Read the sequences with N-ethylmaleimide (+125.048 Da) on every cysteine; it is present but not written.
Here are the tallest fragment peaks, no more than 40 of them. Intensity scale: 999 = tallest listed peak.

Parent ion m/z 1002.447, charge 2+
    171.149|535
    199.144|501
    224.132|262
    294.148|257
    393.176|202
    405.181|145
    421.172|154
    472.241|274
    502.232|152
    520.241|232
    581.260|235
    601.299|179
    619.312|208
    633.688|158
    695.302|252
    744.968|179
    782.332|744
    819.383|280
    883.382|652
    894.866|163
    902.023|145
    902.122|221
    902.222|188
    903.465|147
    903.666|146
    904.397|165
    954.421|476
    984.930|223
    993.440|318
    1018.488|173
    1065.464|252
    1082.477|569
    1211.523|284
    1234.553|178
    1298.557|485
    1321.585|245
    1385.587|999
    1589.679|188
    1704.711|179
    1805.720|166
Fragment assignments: 1385.587: y(13) | 782.332: y(7) | 883.382: y(8) | 1082.477: y(10) | 171.149: a(2) | 199.144: b(2) | 1298.557: y(12) | 954.421: y(9) | 993.440: parent-H2O²⁺ | 1211.523: y(11) | 819.383: y(8)-CH4SO | 472.241: b(5) | 294.148: y(2) | 695.302: y(6) | 1065.464: y(10)-NH3 | 1321.585: y(13)-CH4SO | 581.260: y(5) | 619.312: b(6) | 1589.679: y(15) | 601.299: b(6)-H2O | 1704.711: y(16) | 1234.553: y(12)-CH4SO | 904.397: b(9)-H2O | 894.866: y(17)-NH3²⁺ | 421.172: int(TDGF) | 405.181: y(3)-H2O
Suggested sequence: VVTDGFSSEQATSNSAEM(ox)K (secure)
Calculated monoisotopic mass: 2002.8790 Da
Share of listed intensity explained: 77%
Bond coverage: 14 of 18
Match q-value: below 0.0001
From protein: NAD(+) hydrolase sarm1 (Sarm, Q6IDD9)
Protein positions: 161-179
Stretches of unproven order: S15-E17, M18-K19

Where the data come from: Sample species: Drosophila melanogaster. Experimental condition: strain: S2R+; material: cells; genotype: control knockdown (lacZ dsRNA). Cleaved with trypsin. Fragmentation by HCD; spectra measured on Q Exactive Plus.